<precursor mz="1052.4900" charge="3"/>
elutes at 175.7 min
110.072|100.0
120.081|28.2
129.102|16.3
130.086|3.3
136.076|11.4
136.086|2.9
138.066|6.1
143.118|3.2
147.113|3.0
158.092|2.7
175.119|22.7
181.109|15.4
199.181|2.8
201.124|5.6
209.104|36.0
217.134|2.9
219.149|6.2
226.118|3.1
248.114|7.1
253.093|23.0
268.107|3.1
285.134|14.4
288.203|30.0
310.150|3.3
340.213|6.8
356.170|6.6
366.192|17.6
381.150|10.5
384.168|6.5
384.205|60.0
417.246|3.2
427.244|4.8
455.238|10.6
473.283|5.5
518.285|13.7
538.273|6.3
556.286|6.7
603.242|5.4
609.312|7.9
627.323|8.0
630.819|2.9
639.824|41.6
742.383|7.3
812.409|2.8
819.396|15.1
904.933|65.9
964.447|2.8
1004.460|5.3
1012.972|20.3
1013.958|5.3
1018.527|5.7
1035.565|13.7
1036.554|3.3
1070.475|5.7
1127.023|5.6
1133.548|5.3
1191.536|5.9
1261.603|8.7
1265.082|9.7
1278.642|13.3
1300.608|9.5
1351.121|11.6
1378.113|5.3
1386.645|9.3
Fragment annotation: 175.119: y1 +R; 288.203: y2 +L; 417.246: y3 +E; 1035.565: y8; 518.285: y8^2; 1278.642: y10 +QD; 639.824: y10^2; 819.396: y13^2 +PFD; 904.933: y15^2 +GN; 1012.972: y17^2 +TD; 1070.475: y18^2 +D; 1127.023: y19^2 +L; 1191.536: y20^2 +E; 1265.082: y21^2 +F; 1300.608: y22^2 +A; 1351.121: y23^2 +T; 1386.645: y24^2 +A; 384.205: b3 +VFH; 455.238: b4 +A; 556.286: b5 +T; 627.323: b6 +A; 158.092: y1-NH3; 742.383: y6-NH3; 1018.527: y8-NH3; 1133.548: y9-NH3; 1261.603: y10-NH3; 630.819: y10-H2O^2; 1004.460: y17-NH3^2; 1378.113: y24-NH3^2; 366.192: b3-H2O; 538.273: b5-H2O; 609.312: b6-H2O; 219.149: a2; 427.244: a4; 181.109: HA-CO internal; 209.104: HA internal; 285.134: FH internal; 310.150: HAT internal; 356.170: FHA internal; 603.242: PFDQD internal; 110.072: immonium H; 120.081: immonium F; 136.076: immonium Y
Potential peptides: {"VFHATAFELDTDGNPFDQDIYGREELR": 0.90}
Formula: C140H203N37O47
Calculated monoisotopic mass: 3154.4632 Da
Share of listed intensity explained: 85%
Protein: Serpin H1 (SERPINH1, P50454)
Position in protein: 351-377
Taxon: Homo sapiens
Stretches of unproven order: V1-H3, T11-D12, G13-N14, P15-D17, Q18-D19, I20-E24

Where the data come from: Origin (species): Homo sapiens. Cells stimulated with interleukin 1-beta, fractionated into cytoplasmic protein fraction, digested for bottom-up proteomics; data-dependent acquisition on a Q Exactive orbitrap, MaxQuant label-free quantification. Experimental condition: material: primary fibroblasts; treatment: interleukin 1-beta; extract: cytoplasmic fraction; method: Q Exactive, data-dependent, label-free. Fragmentation technique: HCD.